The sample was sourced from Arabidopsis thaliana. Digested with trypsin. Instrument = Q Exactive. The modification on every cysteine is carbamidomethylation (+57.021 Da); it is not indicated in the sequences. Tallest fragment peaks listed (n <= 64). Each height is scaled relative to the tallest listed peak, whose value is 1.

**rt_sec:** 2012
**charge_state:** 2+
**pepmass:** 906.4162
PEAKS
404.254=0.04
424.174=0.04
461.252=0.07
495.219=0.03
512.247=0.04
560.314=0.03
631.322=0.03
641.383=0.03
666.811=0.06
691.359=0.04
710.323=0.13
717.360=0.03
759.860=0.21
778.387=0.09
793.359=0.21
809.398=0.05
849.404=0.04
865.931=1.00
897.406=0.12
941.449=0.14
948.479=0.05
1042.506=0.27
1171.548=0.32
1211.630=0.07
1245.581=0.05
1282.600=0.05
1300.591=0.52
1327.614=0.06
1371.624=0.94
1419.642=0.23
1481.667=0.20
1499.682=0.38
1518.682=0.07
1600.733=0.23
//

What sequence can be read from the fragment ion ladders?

Precursor neutral mass is 1810.818 Da (m/z 906.4162, charge state 2+).

Beginning at water plus a proton (19.018), read the y ions from the C-terminus:
y? 461.252: +442.234 = residues left unassigned
y? 560.314: +99.062 = V
y? 691.359: +131.045 = M
y? 778.387: +87.028 = S
y? 941.449: +163.062 = Y
y? 1042.506: +101.057 = T
y? 1171.548: +129.042 = E
y? 1300.591: +129.043 = E
y? 1371.624: +71.033 = A
y? 1499.682: +128.058 = Q
y? 1600.733: +101.051 = T
Delta mass, final y ion to intact peptide (MH+): 211.09 = tentatively N + P, order unknown

So far the sequence reads (211.09 Da)TQAEETYSMV(442.234 Da), with masses in place of the unread parts.

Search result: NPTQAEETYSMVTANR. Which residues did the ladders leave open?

- NP: calculated 211.096, observed 211.09
- TANR: calculated 442.229, observed 442.234
Whole peptide: calculated 1810.816 Da, measured 1810.818.

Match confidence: 0.99
Explained peaks:
461.25 y_4
495.22 b_5-NH3
512.25 b_5
560.31 y_5
691.36 y_6
778.39 y_7
849.40 y_15^2
897.41 prec-H2O^2
941.45 y_8
1042.51 y_9
1171.55 y_10
1300.59 y_11
1371.62 y_12
1481.67 y_13-H2O
1499.68 y_13
1600.73 y_14